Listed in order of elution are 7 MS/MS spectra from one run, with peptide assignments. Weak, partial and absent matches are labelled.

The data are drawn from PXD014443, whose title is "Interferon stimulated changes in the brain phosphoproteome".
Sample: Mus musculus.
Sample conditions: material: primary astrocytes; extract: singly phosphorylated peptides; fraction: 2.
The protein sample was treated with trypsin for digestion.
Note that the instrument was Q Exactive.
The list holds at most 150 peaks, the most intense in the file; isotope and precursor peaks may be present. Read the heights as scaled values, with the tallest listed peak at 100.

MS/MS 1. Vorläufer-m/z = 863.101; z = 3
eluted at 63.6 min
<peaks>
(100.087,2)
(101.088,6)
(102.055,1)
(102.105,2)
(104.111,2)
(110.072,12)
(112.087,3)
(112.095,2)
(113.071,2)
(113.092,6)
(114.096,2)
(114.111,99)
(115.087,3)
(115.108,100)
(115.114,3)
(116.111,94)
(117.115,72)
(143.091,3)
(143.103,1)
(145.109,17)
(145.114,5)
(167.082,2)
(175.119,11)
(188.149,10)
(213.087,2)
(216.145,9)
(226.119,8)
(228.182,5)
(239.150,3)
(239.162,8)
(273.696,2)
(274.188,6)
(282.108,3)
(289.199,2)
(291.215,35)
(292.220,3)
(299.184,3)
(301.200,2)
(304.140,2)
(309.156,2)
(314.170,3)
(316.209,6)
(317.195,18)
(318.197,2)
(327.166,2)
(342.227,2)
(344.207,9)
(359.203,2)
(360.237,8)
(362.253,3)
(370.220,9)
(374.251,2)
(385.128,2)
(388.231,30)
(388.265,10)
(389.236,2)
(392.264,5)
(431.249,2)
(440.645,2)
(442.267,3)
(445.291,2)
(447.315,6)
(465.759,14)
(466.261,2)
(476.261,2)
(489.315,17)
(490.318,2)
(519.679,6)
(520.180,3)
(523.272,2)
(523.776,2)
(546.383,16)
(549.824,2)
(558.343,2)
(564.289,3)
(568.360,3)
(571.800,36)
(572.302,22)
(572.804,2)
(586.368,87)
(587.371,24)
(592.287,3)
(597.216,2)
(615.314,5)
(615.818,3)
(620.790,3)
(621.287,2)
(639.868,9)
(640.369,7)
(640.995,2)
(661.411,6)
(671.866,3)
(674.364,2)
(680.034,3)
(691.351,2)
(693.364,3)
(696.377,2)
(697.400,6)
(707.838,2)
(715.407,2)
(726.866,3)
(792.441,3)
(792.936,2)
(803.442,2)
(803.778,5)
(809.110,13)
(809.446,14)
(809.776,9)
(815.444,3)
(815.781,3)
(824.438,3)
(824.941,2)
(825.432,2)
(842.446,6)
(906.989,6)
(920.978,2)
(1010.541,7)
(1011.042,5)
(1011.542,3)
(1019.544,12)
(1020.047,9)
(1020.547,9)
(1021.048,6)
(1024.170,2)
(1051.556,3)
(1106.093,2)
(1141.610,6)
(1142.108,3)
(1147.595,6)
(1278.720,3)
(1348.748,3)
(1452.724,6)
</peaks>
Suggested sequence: (+144.10)-ATAPQTQHVS(+79.97)PM(+15.99)RQVEPPTK(+144.10) - highly likely; or (+144.10)-ATAPQT(+79.97)QHVSPM(+15.99)RQVEPPTK(+144.10) - less likely
Mods: an iTRAQ 4-plex tag on the N-terminus, phosphorylation on S10, oxidation on M12 and an iTRAQ 4-plex tag on K20 | Calculated monoisotopic mass: 2586.2869 Da | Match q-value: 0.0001
Assignments (best match): 291.215 [y1 +K(+144.10)] | 392.264 [y2 +T] | 489.315 [y3 +P] | 586.368 [y4 +P] | 715.407 [y5 +E] | 549.824 [y8++ +RQV] | 671.866 [y10++ +PM(+15.99)] | 216.145 [b1 +(+144.10)-A] | 317.195 [b2 +T] | 388.231 [b3 +A] | 842.446 [b7] | 274.188 [y1-NH3] | 374.251 [y2-H2O] | 568.360 [y4-H2O] | 697.400 [y5-H2O] | 1278.720 [y10-CH4SO] | 639.868 [y10-CH4SO++] | 1051.556 [y17-H3PO4++] | 299.184 [b2-H2O] | 370.220 [b3-H2O] | 696.377 [b6-H2O] | 824.438 [b7-H2O] | 1147.595 [b10-H3PO4] | 188.149 [a1] | 289.199 [a2] | 360.237 [a3] | 226.119 [int(PQ)] | 309.156 [int(PQT-H2O)] | 327.166 [int(PQT)] | 592.287 [int(PQTQH)] | 691.351 [int(PQTQHV)] | 102.055 [Imm-E] | 110.072 [Imm-H] | 112.087 [Imm-R-NH3] | 145.109 [tag ion] | 114.111 [reporter ion] | 115.108 [reporter ion] | 115.114 [reporter ion] | 116.111 [reporter ion] | 117.115 [reporter ion] | 292.220 [y1 isotope] | 318.197 [b2 isotope] | 389.236 [b3 isotope] | 490.318 [y3 isotope] | 587.371 [y4 isotope] | 640.369 [y10-CH4SO++ isotope]

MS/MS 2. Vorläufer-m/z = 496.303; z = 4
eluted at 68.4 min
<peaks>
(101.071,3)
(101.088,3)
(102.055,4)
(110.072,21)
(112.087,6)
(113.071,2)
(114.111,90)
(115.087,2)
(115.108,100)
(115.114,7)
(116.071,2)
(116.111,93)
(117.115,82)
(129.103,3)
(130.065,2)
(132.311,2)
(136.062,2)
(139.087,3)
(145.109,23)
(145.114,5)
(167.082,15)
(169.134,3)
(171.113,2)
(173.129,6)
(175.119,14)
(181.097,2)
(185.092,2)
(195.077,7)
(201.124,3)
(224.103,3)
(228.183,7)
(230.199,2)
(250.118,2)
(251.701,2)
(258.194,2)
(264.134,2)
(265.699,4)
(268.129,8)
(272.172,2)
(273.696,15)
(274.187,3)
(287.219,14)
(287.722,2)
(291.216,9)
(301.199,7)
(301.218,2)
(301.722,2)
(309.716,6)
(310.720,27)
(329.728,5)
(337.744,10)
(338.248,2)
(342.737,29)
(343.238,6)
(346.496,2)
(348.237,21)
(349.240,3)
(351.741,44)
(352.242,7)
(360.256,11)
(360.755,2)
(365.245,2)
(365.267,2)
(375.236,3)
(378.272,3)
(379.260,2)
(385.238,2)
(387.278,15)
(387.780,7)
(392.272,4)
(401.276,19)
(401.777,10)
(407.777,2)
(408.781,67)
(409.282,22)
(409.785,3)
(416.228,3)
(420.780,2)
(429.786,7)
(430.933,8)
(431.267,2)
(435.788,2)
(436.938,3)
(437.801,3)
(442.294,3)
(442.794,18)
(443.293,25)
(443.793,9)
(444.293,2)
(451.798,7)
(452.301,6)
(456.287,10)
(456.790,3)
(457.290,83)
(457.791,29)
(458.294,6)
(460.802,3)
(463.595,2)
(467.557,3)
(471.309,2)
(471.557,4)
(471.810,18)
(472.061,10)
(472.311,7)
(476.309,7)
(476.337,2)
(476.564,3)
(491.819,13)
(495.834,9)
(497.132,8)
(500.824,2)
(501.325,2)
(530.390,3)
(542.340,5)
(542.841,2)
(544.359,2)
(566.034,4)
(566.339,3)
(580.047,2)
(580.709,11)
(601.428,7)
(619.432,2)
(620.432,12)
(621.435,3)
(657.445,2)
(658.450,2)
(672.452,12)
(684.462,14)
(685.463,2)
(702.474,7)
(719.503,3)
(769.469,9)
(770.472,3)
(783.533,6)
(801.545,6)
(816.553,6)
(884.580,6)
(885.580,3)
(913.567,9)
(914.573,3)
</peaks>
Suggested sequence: (+144.10)-LK(+144.10)ATVTPS(+79.97)PVK(+144.10)GK(+144.10) - more likely than not; or (+144.10)-LK(+144.10)ATVT(+79.97)PSPVK(+144.10)GK(+144.10) - less likely
Assignments (best match): 291.216 [y1 +K(+144.10)] | 348.237 [y2 +G] | 620.432 [y3 +K(+144.10)] | 310.720 [y3++] | 719.503 [y4 +V] | 360.256 [y4++] | 816.553 [y5 +P] | 408.781 [y5++] | 258.194 [b1 +(+144.10)-L] | 530.390 [b2 +K(+144.10)] | 265.699 [b2++] | 601.428 [b3 +A] | 301.218 [b3++] | 702.474 [b4 +T] | 351.741 [b4++] | 801.545 [b5 +V] | 401.276 [b5++] | 451.798 [b6++ +T] | 274.187 [y1-NH3] | 542.340 [y8-H3PO4++] | 684.462 [b4-H2O] | 342.737 [b4-H2O++] | 783.533 [b5-H2O] | 392.272 [b5-H2O++] | 884.580 [b6-H2O] | 442.794 [b6-H2O++] | 230.199 [a1] | 471.810 [precursor-H3PO4++++] | 173.129 [int(TV-CO)] | 201.124 [int(TV)] | 544.359 [int(K(+144.10)ATV)] | 145.109 [tag ion] | 114.111 [reporter ion] | 115.108 [reporter ion] | 115.114 [reporter ion] | 116.111 [reporter ion] | 117.115 [reporter ion] | 343.238 [b4-H2O++ isotope] | 349.240 [y2 isotope] | 352.242 [b4++ isotope] | 360.755 [y4++ isotope] | 401.777 [b5++ isotope] | 409.282 [y5++ isotope] | 409.785 [y5++ 2nd isotope] | 452.301 [b6++ isotope] | 472.061 [precursor-H3PO4++++ isotope] | 472.311 [precursor-H3PO4++++ 2nd isotope] | 542.841 [y8-H3PO4++ isotope] | 621.435 [y3 isotope] | 685.463 [b4-H2O isotope] | 885.580 [b6-H2O isotope]

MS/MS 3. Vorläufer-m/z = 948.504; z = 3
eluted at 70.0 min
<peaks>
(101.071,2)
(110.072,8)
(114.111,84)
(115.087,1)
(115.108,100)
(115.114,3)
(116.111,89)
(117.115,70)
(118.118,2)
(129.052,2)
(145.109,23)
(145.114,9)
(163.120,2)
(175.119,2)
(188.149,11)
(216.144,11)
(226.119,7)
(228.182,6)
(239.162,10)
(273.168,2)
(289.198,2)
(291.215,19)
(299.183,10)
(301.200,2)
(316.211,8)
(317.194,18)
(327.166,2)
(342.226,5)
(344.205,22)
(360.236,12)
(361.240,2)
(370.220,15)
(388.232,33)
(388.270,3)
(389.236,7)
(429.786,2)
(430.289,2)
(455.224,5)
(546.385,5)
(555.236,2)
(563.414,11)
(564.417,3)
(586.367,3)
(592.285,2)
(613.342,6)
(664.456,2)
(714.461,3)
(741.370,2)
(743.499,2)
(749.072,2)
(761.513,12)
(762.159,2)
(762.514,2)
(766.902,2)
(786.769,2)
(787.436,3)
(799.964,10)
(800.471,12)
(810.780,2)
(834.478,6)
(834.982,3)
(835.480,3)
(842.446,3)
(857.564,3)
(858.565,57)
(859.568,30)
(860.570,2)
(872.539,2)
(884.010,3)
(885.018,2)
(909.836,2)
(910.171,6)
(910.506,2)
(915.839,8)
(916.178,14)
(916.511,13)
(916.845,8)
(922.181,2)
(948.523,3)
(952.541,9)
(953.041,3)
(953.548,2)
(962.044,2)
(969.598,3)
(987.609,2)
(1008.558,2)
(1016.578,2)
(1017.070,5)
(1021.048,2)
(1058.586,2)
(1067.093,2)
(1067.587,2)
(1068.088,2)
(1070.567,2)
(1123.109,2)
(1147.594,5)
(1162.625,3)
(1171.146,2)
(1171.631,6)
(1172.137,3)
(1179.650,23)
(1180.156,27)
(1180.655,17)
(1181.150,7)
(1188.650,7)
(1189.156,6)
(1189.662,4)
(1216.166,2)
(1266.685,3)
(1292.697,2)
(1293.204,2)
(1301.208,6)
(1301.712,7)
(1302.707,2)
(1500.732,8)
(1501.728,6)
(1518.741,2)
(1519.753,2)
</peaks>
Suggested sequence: (+144.10)-ATAPQTQHVS(+79.97)PMRQVEPPTK(+144.10)K(+144.10) - almost certain
Mods: an iTRAQ 4-plex tag on the N-terminus, phosphorylation on S10, an iTRAQ 4-plex tag on K20 and an iTRAQ 4-plex tag on K21 | Calculated monoisotopic mass: 2842.4890 Da | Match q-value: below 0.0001
Assignments: 291.215 [y1 +K(+144.10)] | 563.414 [y2 +K(+144.10)] | 664.456 [y3 +T] | 761.513 [y4 +P] | 858.565 [y5 +P] | 429.786 [y5++] | 987.609 [y6 +E] | 799.964 [y11++] | 216.144 [b1 +(+144.10)-A] | 317.194 [b2 +T] | 388.232 [b3 +A] | 613.342 [b5 +PQ] | 842.446 [b7 +TQ] | 546.385 [y2-NH3] | 743.499 [y4-H2O] | 969.598 [y6-H2O] | 834.478 [y12-H3PO4++] | 884.010 [y13-H3PO4++] | 952.541 [y14-H3PO4++] | 1016.578 [y15-H3PO4++] | 1067.093 [y16-H3PO4++] | 1179.650 [y18-H3PO4++] | 299.183 [b2-H2O] | 370.220 [b3-H2O] | 1147.594 [b10-H3PO4] | 188.149 [a1] | 289.198 [a2] | 360.236 [a3] | 915.839 [precursor-H3PO4+++] | 226.119 [int(PQ)] | 327.166 [int(PQT)] | 455.224 [int(PQTQ)] | 592.285 [int(PQTQH)] | 741.370 [int(PMRQVE)] | 101.071 [Imm-Q] | 110.072 [Imm-H] | 145.109 [tag ion] | 114.111 [reporter ion] | 115.108 [reporter ion] | 115.114 [reporter ion] | 116.111 [reporter ion] | 117.115 [reporter ion] | 118.118 [reporter ion isotope] | 361.240 [a3 isotope] | 389.236 [b3 isotope] | 430.289 [y5++ isotope] | 564.417 [y2 isotope] | 762.514 [y4 isotope] | 800.471 [y11++ isotope] | 834.982 [y12-H3PO4++ isotope] | 835.480 [y12-H3PO4++ 2nd isotope] | 859.568 [y5 isotope] | 860.570 [y5 2nd isotope] | 916.178 [precursor-H3PO4+++ isotope] | 916.511 [precursor-H3PO4+++ 2nd isotope] | 916.845 [precursor-H3PO4+++ 3rd isotope] | 953.041 [y14-H3PO4++ isotope] | 953.548 [y14-H3PO4++ 2nd isotope] | 1067.587 [y16-H3PO4++ isotope] | 1068.088 [y16-H3PO4++ 2nd isotope] | 1180.156 [y18-H3PO4++ isotope] | 1180.655 [y18-H3PO4++ 2nd isotope] | 1181.150 [y18-H3PO4++ 3rd isotope]

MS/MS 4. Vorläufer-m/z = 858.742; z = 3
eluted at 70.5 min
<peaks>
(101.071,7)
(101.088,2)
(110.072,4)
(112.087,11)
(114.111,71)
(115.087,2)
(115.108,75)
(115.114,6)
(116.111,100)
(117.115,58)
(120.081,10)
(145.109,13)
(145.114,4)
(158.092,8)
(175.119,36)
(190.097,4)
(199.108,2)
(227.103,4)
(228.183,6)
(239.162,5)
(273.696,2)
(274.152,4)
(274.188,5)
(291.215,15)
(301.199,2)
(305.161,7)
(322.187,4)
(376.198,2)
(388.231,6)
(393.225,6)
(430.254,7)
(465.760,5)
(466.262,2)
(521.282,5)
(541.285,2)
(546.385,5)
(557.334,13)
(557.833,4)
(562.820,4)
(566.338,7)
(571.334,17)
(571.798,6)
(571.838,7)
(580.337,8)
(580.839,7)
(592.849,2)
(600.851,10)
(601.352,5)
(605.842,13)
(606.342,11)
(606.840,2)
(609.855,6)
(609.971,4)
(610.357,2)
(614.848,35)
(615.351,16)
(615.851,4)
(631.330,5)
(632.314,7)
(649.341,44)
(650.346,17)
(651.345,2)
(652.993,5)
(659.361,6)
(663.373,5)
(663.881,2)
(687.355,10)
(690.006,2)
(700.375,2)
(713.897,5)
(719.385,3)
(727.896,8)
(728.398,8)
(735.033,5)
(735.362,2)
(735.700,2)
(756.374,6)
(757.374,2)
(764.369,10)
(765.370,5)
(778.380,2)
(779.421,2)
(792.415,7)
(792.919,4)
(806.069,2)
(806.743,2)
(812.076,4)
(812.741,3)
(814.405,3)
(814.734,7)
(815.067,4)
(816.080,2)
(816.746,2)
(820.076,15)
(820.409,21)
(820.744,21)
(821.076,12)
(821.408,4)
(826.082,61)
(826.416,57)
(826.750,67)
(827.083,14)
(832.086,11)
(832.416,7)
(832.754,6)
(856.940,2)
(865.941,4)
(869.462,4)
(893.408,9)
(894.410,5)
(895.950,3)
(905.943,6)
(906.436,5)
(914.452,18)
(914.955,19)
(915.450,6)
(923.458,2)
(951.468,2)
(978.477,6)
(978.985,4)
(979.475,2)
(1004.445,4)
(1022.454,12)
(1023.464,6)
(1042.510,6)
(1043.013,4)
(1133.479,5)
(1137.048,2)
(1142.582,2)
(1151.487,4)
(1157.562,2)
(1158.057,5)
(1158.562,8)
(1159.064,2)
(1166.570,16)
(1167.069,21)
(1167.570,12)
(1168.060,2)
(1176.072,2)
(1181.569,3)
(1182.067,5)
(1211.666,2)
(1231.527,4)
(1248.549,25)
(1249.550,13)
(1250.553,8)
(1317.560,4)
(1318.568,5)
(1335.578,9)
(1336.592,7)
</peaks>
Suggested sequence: (+144.10)-ERQESLK(+144.10)S(+79.97)PEEEDQQAFR - more likely than not; or (+144.10)-ERQES(+79.97)LK(+144.10)SPEEEDQQAFR - less likely
Assignments (best match): 175.119 [y1 +R] | 322.187 [y2 +F] | 393.225 [y3 +A] | 521.282 [y4 +Q] | 649.341 [y5 +Q] | 764.369 [y6 +D] | 893.408 [y7 +E] | 1022.454 [y8 +E] | 1151.487 [y9 +E] | 1248.549 [y10 +P] | 274.152 [b1 +(+144.10)-E] | 430.254 [b2 +R] | 687.355 [b4 +QE] | 580.337 [b7++ +SLK(+144.10)] | 158.092 [y1-NH3] | 305.161 [y2-NH3] | 376.198 [y3-NH3] | 632.314 [y5-NH3] | 1004.445 [y8-H2O] | 1133.479 [y9-H2O] | 1231.527 [y10-NH3] | 1317.560 [y11-H3PO4] | 541.285 [b3-NH3] | 756.374 [b5-H2O] | 869.462 [b6-H2O] | 571.334 [b7-H2O++] | 614.848 [b8-H3PO4++] | 663.373 [b9-H3PO4++] | 727.896 [b10-H3PO4++] | 792.415 [b11-H3PO4++] | 856.940 [b12-H3PO4++] | 914.452 [b13-H3PO4++] | 978.477 [b14-H3PO4++] | 1042.510 [b15-H3PO4++] | 659.361 [a4] | 826.082 [precursor-H3PO4+++] | 199.108 [int(PE-CO)] | 227.103 [int(PE)] | 101.071 [Imm-Q] | 112.087 [Imm-R-NH3] | 120.081 [Imm-F] | 145.109 [tag ion] | 114.111 [reporter ion] | 115.108 [reporter ion] | 115.114 [reporter ion] | 116.111 [reporter ion] | 117.115 [reporter ion] | 571.838 [b7-H2O++ isotope] | 580.839 [b7++ isotope] | 615.351 [b8-H3PO4++ isotope] | 615.851 [b8-H3PO4++ 2nd isotope] | 650.346 [y5 isotope] | 651.345 [y5 2nd isotope] | 728.398 [b10-H3PO4++ isotope] | 757.374 [b5-H2O isotope] | 765.370 [y6 isotope] | 792.919 [b11-H3PO4++ isotope] | 826.416 [precursor-H3PO4+++ isotope] | 826.750 [precursor-H3PO4+++ 2nd isotope] | 827.083 [precursor-H3PO4+++ 3rd isotope] | 894.410 [y7 isotope] | 914.955 [b13-H3PO4++ isotope] | 915.450 [b13-H3PO4++ 2nd isotope] | 978.985 [b14-H3PO4++ isotope] | 1023.464 [y8 isotope] | 1043.013 [b15-H3PO4++ isotope] | 1249.550 [y10 isotope] | 1250.553 [y10 2nd isotope] | 1318.568 [y11-H3PO4 isotope]

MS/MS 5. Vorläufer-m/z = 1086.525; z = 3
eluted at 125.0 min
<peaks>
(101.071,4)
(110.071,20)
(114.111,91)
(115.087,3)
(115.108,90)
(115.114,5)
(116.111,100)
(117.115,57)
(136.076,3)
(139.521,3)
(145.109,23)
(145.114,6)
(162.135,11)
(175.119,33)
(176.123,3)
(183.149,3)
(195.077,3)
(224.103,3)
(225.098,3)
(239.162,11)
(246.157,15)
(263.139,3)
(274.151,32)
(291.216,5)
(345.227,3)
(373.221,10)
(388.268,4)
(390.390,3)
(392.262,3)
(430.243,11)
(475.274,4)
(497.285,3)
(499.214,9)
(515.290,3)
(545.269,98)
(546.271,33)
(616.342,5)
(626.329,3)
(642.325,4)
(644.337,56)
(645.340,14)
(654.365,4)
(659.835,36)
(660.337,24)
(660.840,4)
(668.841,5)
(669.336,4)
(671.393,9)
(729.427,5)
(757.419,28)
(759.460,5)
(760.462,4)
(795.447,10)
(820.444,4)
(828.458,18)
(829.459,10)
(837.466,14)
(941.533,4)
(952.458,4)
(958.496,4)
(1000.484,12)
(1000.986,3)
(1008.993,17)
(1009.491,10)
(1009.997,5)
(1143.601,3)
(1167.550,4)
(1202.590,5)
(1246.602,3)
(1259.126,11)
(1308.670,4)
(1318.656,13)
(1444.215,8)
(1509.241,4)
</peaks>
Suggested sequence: (+144.10)-EVGDVIALSDISPSGAADHSQEPS(+79.97)PVGSRR - highly likely
Mods: an iTRAQ 4-plex tag on the N-terminus and phosphorylation on S24 | Calculated monoisotopic mass: 3256.5483 Da
Assignments: 175.119 [y1 +R] | 475.274 [y4 +GSR] | 671.393 [y6 +PV] | 274.151 [b1 +(+144.10)-E] | 373.221 [b2 +V] | 430.243 [b3 +G] | 545.269 [b4 +D] | 644.337 [b5 +V] | 757.419 [b6 +I] | 828.458 [b7 +A] | 941.533 [b8 +L] | 1143.601 [b10 +SD] | 654.365 [y6-NH3] | 837.466 [y8-H3PO4] | 1318.656 [y12-H3PO4] | 659.835 [y12-H3PO4++] | 952.458 [y19-H3PO4++] | 1008.993 [y20-H3PO4++] | 626.329 [b5-H2O] | 246.157 [a1] | 345.227 [a2] | 616.342 [a5] | 729.427 [a6] | 225.098 [int(HS)] | 497.285 [int(PVGSR)] | 499.214 [int(PSGAAD)] | 101.071 [Imm-Q] | 110.071 [Imm-H] | 145.109 [tag ion] | 114.111 [reporter ion] | 115.108 [reporter ion] | 115.114 [reporter ion] | 116.111 [reporter ion] | 117.115 [reporter ion] | 176.123 [y1 isotope] | 546.271 [b4 isotope] | 645.340 [b5 isotope] | 660.337 [y12-H3PO4++ isotope] | 660.840 [y12-H3PO4++ 2nd isotope] | 829.459 [b7 isotope] | 1009.491 [y20-H3PO4++ isotope] | 1009.997 [y20-H3PO4++ 2nd isotope]

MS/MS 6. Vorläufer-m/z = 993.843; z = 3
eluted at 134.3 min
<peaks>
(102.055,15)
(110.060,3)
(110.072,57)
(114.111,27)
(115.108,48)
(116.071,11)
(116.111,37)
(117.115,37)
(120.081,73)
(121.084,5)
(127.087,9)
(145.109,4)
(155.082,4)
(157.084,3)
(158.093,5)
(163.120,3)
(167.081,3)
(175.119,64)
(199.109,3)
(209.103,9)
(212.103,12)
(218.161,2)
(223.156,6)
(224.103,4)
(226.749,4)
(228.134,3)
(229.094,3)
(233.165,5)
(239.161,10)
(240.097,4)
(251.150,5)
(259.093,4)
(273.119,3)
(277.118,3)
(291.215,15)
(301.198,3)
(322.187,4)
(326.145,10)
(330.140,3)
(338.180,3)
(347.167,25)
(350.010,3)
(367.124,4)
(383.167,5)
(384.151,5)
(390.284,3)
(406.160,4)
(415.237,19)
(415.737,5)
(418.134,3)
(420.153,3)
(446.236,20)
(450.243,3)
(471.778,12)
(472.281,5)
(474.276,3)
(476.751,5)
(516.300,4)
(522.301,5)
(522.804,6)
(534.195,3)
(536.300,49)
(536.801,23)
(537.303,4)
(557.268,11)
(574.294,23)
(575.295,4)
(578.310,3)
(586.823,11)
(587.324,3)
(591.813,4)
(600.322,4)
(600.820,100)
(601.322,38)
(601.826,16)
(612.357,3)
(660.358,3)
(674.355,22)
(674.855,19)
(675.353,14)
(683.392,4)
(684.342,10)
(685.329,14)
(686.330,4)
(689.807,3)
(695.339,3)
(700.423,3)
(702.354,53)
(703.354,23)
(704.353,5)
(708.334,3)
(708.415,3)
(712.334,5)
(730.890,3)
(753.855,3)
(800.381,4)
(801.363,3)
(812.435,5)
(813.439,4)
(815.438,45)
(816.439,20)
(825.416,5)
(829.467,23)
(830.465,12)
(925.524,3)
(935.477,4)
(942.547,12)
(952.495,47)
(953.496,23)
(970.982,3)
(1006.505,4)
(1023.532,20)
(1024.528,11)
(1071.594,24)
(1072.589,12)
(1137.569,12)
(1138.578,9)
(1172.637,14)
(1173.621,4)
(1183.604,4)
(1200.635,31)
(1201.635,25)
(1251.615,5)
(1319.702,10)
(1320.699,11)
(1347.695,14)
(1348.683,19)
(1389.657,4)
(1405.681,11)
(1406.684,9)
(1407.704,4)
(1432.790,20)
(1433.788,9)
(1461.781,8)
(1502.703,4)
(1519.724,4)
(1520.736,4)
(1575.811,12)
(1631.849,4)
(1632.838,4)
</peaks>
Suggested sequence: (+144.10)-TNRLAELEEFINGPNNAHIQQVGDR - almost certain
Mods: an iTRAQ 4-plex tag on the N-terminus | Calculated monoisotopic mass: 2978.5080 Da | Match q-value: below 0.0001
Assignments: 175.119 [y1 +R] | 347.167 [y3 +GD] | 446.236 [y4 +V] | 574.294 [y5 +Q] | 702.354 [y6 +Q] | 815.438 [y7 +I] | 952.495 [y8 +H] | 476.751 [y8++] | 1023.532 [y9 +A] | 1137.569 [y10 +N] | 1251.615 [y11 +N] | 1348.683 [y12 +P] | 1405.681 [y13 +G] | 1519.724 [y14 +N] | 516.300 [b3 +(+144.10)-TNR] | 700.423 [b5 +LA] | 829.467 [b6 +E] | 415.237 [b6++] | 942.547 [b7 +L] | 471.778 [b7++] | 1071.594 [b8 +E] | 536.300 [b8++] | 1200.635 [b9 +E] | 600.820 [b9++] | 1347.695 [b10 +F] | 674.355 [b10++] | 1631.849 [b13 +ING] | 158.093 [y1-NH3] | 273.119 [y2-NH3] | 330.140 [y3-NH3] | 557.268 [y5-NH3] | 684.342 [y6-H2O] | 685.329 [y6-NH3] | 935.477 [y8-NH3] | 1006.505 [y9-NH3] | 1502.703 [y14-NH3] | 612.357 [b4-NH3] | 683.392 [b5-NH3] | 812.435 [b6-NH3] | 925.524 [b7-NH3] | 1183.604 [b9-NH3] | 591.813 [b9-H2O++] | 218.161 [a1] | 1172.637 [a9] | 1319.702 [a10] | 127.087 [int(GP-CO)] | 155.082 [int(GP)] | 209.103 [int(AH)] | 212.103 [int(PN)] | 223.156 [int(HI-CO)] | 228.134 [int(IN)] | 229.094 [int(NN)] | 251.150 [int(HI)] | 259.093 [int(EE)] | 277.118 [int(EF)] | 322.187 [int(AHI)] | 326.145 [int(PNN)] | 383.167 [int(NGPN)] | 406.160 [int(EEF)] | 450.243 [int(AHIQ)] | 102.055 [Imm-E] | 110.072 [Imm-H] | 120.081 [Imm-F] | 145.109 [tag ion] | 114.111 [reporter ion] | 115.108 [reporter ion] | 116.111 [reporter ion] | 117.115 [reporter ion] | 121.084 [Imm-F isotope] | 415.737 [b6++ isotope] | 472.281 [b7++ isotope] | 536.801 [b8++ isotope] | 537.303 [b8++ 2nd isotope] | 575.295 [y5 isotope] | 601.322 [b9++ isotope] | 601.826 [b9++ 2nd isotope] | 674.855 [b10++ isotope] | 675.353 [b10++ 2nd isotope] | 686.330 [y6-NH3 isotope] | 703.354 [y6 isotope] | 704.353 [y6 2nd isotope] | 813.439 [b6-NH3 isotope] | 816.439 [y7 isotope] | 830.465 [b6 isotope] | 953.496 [y8 isotope] | 1024.528 [y9 isotope] | 1072.589 [b8 isotope] | 1138.578 [y10 isotope] | 1201.635 [b9 isotope] | 1320.699 [a10 isotope] | 1406.684 [y13 isotope] | 1520.736 [y14 isotope]

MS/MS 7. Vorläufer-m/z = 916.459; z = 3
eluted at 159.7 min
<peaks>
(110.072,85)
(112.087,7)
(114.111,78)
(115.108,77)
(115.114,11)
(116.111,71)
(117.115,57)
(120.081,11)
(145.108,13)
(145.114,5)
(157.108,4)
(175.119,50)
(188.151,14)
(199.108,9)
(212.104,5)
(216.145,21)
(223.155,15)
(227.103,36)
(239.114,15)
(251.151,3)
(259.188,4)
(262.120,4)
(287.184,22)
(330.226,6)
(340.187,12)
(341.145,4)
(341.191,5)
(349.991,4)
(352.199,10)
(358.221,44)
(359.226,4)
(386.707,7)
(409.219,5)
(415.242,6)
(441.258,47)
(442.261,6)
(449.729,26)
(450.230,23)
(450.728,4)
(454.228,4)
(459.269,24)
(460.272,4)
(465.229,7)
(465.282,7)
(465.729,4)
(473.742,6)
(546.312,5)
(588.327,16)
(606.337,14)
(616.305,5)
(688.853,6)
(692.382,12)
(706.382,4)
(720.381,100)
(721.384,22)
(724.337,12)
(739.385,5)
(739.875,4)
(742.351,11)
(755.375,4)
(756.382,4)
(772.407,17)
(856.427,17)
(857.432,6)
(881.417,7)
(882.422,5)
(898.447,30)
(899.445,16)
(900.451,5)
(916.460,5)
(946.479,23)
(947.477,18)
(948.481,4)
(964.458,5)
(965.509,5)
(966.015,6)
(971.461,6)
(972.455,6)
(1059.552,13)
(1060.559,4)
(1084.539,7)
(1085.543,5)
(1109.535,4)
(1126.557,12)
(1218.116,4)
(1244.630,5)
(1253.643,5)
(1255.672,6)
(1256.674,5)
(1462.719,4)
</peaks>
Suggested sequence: (+144.10)-AAATFNPELITHILDGS(+79.97)PENTRR - almost certain
Mods: an iTRAQ 4-plex tag on the N-terminus and phosphorylation on S17 | Calculated monoisotopic mass: 2746.3561 Da
Assignments: 175.119 [y1 +R] | 546.312 [y4 +NTR] | 772.407 [y6 +PE] | 386.707 [y6++] | 216.145 [b1 +(+144.10)-A] | 287.184 [b2 +A] | 358.221 [b3 +A] | 459.269 [b4 +T] | 606.337 [b5 +F] | 720.381 [b6 +N] | 946.479 [b8 +PE] | 1059.552 [b9 +L] | 157.108 [y1-H2O] | 415.242 [y3-NH3] | 755.375 [y6-NH3] | 898.447 [y8-H3PO4] | 449.729 [y8-H3PO4++] | 1126.557 [y10-H3PO4] | 688.853 [y12-H3PO4++] | 739.385 [y13-H3PO4++] | 965.509 [y17-H3PO4++] | 441.258 [b4-H2O] | 588.327 [b5-H2O] | 1255.672 [b11-H2O] | 188.151 [a1] | 259.188 [a2] | 330.226 [a3] | 692.382 [a6] | 916.460 [precursor+++] | 199.108 [int(PE-CO)] | 212.104 [int(NP)] | 223.155 [int(HI-CO)] | 227.103 [int(PE)] | 239.114 [int(TH)] | 251.151 [int(HI)] | 262.120 [int(FN)] | 340.187 [int(PEL)] | 341.145 [int(NPE)] | 352.199 [int(ITH)] | 454.228 [int(NPEL)] | 465.282 [int(LITH)] | 110.072 [Imm-H] | 112.087 [Imm-R-NH3] | 120.081 [Imm-F] | 145.108 [tag ion] | 114.111 [reporter ion] | 115.108 [reporter ion] | 115.114 [reporter ion] | 116.111 [reporter ion] | 117.115 [reporter ion] | 341.191 [int(PEL) isotope] | 359.226 [b3 isotope] | 442.261 [b4-H2O isotope] | 450.230 [y8-H3PO4++ isotope] | 450.728 [y8-H3PO4++ 2nd isotope] | 460.272 [b4 isotope] | 721.384 [b6 isotope] | 756.382 [y6-NH3 isotope] | 899.445 [y8-H3PO4 isotope] | 900.451 [y8-H3PO4 2nd isotope] | 947.477 [b8 isotope] | 948.481 [b8 2nd isotope] | 966.015 [y17-H3PO4++ isotope] | 1060.559 [b9 isotope] | 1256.674 [b11-H2O isotope]